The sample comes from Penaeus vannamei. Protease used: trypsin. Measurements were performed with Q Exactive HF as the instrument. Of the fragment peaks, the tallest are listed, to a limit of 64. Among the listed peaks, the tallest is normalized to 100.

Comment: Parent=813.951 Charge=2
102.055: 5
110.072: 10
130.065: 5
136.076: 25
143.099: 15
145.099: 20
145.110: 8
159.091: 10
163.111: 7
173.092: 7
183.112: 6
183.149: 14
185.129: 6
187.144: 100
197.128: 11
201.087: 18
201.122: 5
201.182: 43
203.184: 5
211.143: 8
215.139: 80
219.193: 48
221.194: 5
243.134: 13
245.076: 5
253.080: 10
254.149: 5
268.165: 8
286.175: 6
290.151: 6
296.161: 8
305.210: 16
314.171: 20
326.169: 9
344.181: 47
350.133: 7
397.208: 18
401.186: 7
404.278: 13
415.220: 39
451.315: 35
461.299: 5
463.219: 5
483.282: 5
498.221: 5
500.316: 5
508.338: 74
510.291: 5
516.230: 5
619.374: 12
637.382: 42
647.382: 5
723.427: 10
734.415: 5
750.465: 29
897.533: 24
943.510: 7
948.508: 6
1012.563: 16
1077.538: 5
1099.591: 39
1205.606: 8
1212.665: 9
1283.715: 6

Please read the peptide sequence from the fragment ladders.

The neutral mass is 1625.887 Da for the 2+ precursor at m/z 813.951.

In the y series, reading runs from the C-terminus and begins at water plus a proton (19.018):
y1 451.315: +432.297 = K(+304.21)
y2 508.338: +57.023 = G
y3 637.382: +129.044 = E
y4 750.465: +113.083 = L/I
y5 897.533: +147.068 = F
y6 1012.563: +115.030 = D
y7 1099.591: +87.028 = S
y8 1212.665: +113.074 = L/I
y9 1283.715: +71.050 = A
Spacing between the final y ion and MH+: 343.18 = an unread stretch

Stepping through the b ions from the N-terminus, beginning from a proton (1.007):
b2 215.139: +214.132 = possibly L/I + T
b3 344.181: +129.042 = E
b4 415.220: +71.039 = A

Putting the steps together: [gap 214.132]EALSDFLEGK(+304.21). This is not a full sequence. Leu and Ile weigh the same, so both are written L.

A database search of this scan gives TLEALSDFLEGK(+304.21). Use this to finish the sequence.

- TL: calculated 214.132, observed 214.132
Peptide mass: 1625.882 Da (calculated).

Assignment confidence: 99%
Annotation:
mz,ion
187.144,a2
215.139,b2
508.338,y2
344.181,b3
637.382,y3
415.220,b4
1099.591,y7
451.315,y1
750.465,y4
897.533,y5
314.171,int. LEA
201.087,int. EA
397.208,b4-H2O
1012.563,y6
305.210,intact tag
243.134,int. LE
619.374,y3-H2O
197.128,b2-H2O
1212.665,y8
326.169,b3-H2O
296.161,int. LEA-H2O
173.092,int. EA-CO
350.133,int. SDF
1283.715,y9
183.112,int. LS-H2O
185.129,int. AL
102.055,Imm-E
201.122,int. LS
510.291,b5-H2O
463.219,int. LSDF